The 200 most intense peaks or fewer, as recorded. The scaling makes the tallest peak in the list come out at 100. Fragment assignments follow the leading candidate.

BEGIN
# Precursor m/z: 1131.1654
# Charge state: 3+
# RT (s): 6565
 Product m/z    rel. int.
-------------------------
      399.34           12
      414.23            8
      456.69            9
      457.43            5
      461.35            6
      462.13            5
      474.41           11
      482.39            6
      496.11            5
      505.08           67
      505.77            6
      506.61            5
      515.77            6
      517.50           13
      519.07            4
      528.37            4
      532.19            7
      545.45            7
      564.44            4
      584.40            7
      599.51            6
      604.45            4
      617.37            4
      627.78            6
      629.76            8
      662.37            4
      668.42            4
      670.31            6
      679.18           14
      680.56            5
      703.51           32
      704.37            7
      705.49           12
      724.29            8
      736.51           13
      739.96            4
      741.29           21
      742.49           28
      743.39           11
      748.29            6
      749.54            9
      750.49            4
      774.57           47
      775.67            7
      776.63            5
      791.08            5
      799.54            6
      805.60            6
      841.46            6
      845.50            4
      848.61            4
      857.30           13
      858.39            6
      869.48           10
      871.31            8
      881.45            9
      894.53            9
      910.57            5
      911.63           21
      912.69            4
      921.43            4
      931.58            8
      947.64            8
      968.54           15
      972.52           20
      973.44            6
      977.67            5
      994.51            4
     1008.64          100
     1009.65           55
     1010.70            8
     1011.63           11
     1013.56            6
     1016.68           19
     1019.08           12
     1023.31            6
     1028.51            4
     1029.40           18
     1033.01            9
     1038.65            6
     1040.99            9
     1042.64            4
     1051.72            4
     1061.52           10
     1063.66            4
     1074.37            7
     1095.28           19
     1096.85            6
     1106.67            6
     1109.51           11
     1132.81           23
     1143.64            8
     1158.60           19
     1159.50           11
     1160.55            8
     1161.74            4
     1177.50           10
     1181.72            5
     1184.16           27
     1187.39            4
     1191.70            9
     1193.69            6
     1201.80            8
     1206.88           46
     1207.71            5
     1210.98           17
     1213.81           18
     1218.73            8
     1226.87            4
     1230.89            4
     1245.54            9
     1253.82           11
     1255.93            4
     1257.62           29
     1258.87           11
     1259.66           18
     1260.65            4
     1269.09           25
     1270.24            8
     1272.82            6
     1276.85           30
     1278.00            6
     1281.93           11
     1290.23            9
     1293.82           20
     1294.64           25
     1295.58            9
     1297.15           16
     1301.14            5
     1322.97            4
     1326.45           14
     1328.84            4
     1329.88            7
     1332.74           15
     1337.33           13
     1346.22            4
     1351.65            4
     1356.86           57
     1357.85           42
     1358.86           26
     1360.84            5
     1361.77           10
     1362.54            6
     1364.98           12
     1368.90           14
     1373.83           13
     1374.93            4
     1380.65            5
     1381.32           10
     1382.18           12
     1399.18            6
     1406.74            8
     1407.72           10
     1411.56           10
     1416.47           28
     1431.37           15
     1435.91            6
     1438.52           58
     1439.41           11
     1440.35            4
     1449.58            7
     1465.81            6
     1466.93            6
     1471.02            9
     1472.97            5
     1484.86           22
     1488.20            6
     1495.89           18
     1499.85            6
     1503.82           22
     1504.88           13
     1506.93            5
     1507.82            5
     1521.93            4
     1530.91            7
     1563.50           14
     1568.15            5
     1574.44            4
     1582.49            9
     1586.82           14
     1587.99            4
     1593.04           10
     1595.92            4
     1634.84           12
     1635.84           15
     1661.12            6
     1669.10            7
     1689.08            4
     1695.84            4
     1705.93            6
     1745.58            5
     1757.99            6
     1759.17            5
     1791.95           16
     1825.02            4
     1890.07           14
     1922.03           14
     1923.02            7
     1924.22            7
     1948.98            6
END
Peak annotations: 399.34 b3, 505.08 y10++, 517.50 y5, 528.37 b4, 703.51 y7, 704.37 y7 13C, 742.49 b6, 743.39 b6 13C, 774.57 y8, 775.67 y8 13C, 911.63 y9, 912.69 y9 13C, 972.52 b8, 973.44 b8 13C, 1008.64 y10, 1009.65 y10 13C, 1061.52 b19++, 1106.67 y11-NH3, 1158.60 b10, 1159.50 b10 13C, 1201.80 y23-H2O++, 1210.98 y23++, 1257.62 b11, 1356.86 b12, 1373.83 b25++, 1438.52 b26++, 1503.82 b13, 1504.88 b13 13C, 1634.84 b14, 1635.84 b14 13C, 1705.93 b15, 1757.99 y17, 1759.17 y17 13C, 1922.03 b17, 1923.02 b17 13C
Assignment: [Gln->pyro-Glu]-QMREVDDDGEVVFMATDISM[Oxidation]DPHAGEIATGR (98%)
Modifications: cyclisation to pyroglutamate on the N-terminus and oxidation on M20 | Formula: C140H219N39O53S3 | Theoretical neutral mass: 3390.4803 Da | Precursor mass error: -1.7 ppm | Neutral mass: 3390.474 Da

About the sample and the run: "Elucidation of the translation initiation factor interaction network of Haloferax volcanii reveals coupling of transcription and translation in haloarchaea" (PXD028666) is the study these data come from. Biological source: Haloferax volcanii. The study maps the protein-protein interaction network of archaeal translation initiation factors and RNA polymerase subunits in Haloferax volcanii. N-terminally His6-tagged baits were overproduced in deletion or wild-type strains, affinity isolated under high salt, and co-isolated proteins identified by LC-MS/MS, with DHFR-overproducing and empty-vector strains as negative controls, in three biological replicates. Sample details: material: cytoplasmic extract, nickel affinity eluate; extract: His6-tag co-affinity isolation, tryptic digest. Proteins were digested with trypsin. The spectra come from LTQ Orbitrap Velos, and fragmentation was by CID. MS2 resolution: low (0.5 m/z tolerance).